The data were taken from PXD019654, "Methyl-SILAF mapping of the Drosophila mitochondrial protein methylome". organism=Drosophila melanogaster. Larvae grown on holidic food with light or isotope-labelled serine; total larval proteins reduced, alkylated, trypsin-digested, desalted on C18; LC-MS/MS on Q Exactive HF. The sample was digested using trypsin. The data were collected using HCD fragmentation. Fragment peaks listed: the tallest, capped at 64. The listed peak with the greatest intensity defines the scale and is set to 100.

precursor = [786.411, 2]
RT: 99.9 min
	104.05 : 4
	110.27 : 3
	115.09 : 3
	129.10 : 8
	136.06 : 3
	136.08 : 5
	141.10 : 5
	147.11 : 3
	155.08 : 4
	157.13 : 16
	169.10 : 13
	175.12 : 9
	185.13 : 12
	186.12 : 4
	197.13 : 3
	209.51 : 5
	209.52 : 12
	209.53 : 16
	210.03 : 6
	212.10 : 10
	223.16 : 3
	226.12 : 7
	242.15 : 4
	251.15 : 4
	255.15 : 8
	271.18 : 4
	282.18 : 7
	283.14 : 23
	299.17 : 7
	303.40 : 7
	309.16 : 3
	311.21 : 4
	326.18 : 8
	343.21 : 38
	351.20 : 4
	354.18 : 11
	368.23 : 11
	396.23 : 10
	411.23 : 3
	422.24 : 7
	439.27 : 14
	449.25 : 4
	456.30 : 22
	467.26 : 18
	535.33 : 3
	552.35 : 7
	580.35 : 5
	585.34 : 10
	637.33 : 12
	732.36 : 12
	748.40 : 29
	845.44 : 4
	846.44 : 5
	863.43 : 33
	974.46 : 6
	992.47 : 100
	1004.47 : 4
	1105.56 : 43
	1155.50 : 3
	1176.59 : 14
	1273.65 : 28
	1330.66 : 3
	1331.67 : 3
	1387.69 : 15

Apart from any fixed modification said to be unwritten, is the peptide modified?
No.

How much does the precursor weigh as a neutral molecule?
1570.807 Da, obtained as 2 × (m/z − 1.00728).

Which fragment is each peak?
  175.12 y1 +R
  343.21 y3 +PA
  456.30 y4 +L
  585.34 y5 +E
  748.40 y6 +Y
  863.43 y7 +D
  992.47 y8 +E
  1105.56 y9 +I
  1176.59 y10 +A
  1273.65 y11 +P
  637.33 y11++
  1330.66 y12 +G
  1387.69 y13 +G
  185.13 b2 +LA
  242.15 b3 +G
  299.17 b4 +G
  396.23 b5 +P
  467.26 b6 +A
  580.35 b7 +I
  326.18 y3-NH3
  439.27 y4-NH3
  974.46 y8-H2O
  449.25 b6-H2O
  157.13 a2
  271.18 a4
  368.23 a5
  552.35 a7
  141.10 int PA-CO
  155.08 int GP
  169.10 int PA
  212.10 int GGP
  226.12 int GPA
  282.18 int PAI
  283.14 int AGGP
  411.23 int PAIE
  136.08 immonium Y
  1331.67 y12 13C

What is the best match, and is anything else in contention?
LAGGPAIEDYELPAR
Probability correct: 0.99

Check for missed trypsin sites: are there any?
No, none.

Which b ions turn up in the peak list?
b2, b3, b4, b5, b6 and b7.

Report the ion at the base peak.
m/z 992.47 is assigned as y8, that is, the last 8 residues (EDYELPAR), charge 1+.

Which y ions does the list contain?
y1, y3, y4, y5, y6, y7, y8, y9, y10, y11, y12 and y13.